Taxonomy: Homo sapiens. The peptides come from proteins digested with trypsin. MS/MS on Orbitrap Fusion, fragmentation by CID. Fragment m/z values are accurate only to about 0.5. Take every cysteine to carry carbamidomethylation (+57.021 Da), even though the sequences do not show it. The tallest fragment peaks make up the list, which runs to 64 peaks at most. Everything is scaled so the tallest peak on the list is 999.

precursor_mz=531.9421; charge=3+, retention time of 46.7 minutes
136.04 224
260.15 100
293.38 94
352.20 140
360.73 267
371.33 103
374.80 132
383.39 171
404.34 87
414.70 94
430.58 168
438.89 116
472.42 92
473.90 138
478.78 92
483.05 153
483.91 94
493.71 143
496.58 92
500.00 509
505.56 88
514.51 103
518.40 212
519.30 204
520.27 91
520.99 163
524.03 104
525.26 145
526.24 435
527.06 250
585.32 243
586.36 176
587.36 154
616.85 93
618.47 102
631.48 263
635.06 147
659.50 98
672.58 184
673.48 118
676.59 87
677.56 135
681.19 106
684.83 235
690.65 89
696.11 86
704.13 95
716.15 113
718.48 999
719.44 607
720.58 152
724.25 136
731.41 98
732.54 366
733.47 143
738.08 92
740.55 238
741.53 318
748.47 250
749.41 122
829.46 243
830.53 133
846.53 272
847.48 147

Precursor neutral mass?
Neutral mass: 1592.804 Da; formula: (m/z − 1.00728) × 3.

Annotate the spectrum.
* 293.38 = b5++
* 371.33 = y3-H2O+
* 374.80 = b6++
* 438.89 = b7++
* 505.56 = y8++
* 518.40 = y4+
* 526.24 = precursor-H2O+++
* 585.32 = b5+
* 631.48 = y5+
* 718.48 = y6+
* 719.44 = y6+ 13C
* 748.47 = b6+
* 749.41 = b6+ 13C
* 846.53 = y7+
* 847.48 = y7+ 13C

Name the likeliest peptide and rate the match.
IKNNDYQSIEELK
Estimated probability: 0.99

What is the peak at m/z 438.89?
m/z 438.89 is identified as b7++, representing the first 7 residues (IKNNDYQ), charge 2+.

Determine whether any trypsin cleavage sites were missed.
1: after K2.

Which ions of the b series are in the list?
b5, b6 and b7.

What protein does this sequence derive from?
Bromodomain-containing protein 7 (BRD7, Q9NPI1), residues 185 to 197.